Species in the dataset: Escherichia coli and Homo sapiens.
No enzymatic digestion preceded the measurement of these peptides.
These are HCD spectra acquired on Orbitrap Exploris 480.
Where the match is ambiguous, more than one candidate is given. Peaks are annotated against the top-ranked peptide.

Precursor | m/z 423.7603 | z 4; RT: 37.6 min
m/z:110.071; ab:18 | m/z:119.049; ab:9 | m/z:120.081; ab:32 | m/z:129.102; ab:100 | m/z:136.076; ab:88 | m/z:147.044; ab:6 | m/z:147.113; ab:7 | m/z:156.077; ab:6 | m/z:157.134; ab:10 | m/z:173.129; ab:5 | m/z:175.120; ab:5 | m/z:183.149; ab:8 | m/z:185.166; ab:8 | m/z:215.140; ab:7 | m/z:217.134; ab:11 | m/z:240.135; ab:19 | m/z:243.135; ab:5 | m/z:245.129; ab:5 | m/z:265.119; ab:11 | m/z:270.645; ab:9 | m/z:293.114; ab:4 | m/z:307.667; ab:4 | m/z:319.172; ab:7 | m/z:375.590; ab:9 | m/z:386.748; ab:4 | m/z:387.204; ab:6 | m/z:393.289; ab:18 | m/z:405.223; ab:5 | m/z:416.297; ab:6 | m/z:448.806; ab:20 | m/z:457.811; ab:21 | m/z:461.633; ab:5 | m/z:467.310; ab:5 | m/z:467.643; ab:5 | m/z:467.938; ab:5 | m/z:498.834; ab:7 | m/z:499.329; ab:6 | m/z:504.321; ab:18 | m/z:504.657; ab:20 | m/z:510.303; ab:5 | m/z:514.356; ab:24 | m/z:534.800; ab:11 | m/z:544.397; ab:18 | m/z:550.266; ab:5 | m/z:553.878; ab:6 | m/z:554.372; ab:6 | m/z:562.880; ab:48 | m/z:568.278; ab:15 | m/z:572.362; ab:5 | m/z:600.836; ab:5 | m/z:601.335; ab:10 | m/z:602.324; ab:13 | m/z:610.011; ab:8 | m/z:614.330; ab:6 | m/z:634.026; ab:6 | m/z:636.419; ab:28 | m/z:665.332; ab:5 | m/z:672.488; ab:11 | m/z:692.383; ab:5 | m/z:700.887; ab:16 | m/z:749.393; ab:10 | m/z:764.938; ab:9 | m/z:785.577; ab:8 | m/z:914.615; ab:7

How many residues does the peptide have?
The peptide is 13 residues long.

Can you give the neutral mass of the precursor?
Applying (m/z − 1.00728) × 4 yields 1691.012 Da.

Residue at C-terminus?
Lysine (K).

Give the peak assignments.
immonium F (120.081); y1-H2O (129.102); immonium Y (136.076); y1 (147.113); internal-LE-CO (215.140); internal-FP-CO (217.134); internal-LE (243.135); internal-FP (245.129); a2 (265.119); b2 (293.114); y9^3+ (375.590); y6^2+ (393.289); y3 (416.297); y7-H2O^2+ (448.806); y7^2+ (457.811); y11^3+ (467.310); y11^3+ isotope (467.643); internal-ELKK (499.329); y8^2+ (514.356); y4 (544.397); b4-H2O (550.266); y9-H2O^2+ (553.878); y9-NH3^2+ (554.372); y9^2+ (562.880); b4 (568.278); y10^2+ (636.419); b5 (665.332); y5 (672.488); y6 (785.577); y7 (914.615)

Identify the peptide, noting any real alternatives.
1) YEKFPLELKKRLK (prob. 99%)

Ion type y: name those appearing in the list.
y1, y3, y4, y5, y6, y7, y8, y9, y10 and y11.

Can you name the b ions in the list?
b2, b4 and b5.

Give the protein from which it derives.
LIM and senescent cell antigen-like-containing domain protein 1 (LIMS1, P48059, Homo sapiens), residues 304 to 316; it is shared, with other genes numbering 1.